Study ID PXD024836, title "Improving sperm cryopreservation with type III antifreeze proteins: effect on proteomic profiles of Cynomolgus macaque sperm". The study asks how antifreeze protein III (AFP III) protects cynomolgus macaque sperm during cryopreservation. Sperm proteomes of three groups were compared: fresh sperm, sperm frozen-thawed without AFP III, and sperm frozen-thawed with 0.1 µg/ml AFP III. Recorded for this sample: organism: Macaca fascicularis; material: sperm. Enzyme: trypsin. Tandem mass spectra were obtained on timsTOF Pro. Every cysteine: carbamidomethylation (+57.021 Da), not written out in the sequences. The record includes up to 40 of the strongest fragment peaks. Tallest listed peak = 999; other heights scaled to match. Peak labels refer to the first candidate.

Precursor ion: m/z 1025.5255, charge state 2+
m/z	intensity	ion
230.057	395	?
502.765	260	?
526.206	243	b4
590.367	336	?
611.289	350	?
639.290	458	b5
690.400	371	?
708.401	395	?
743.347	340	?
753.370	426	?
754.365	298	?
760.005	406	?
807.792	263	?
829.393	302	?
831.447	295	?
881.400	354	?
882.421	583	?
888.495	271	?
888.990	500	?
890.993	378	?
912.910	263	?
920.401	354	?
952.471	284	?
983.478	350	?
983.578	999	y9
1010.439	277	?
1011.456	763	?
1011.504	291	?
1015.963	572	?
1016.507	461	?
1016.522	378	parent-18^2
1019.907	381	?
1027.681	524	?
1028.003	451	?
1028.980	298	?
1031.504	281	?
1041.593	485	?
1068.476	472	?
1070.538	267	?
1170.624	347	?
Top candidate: CDLHLLEEGPPVTTVLTR
Probability: 0.60
Runners-up: another sequence or form [0.40]
Neutral mass: 2049.036 Da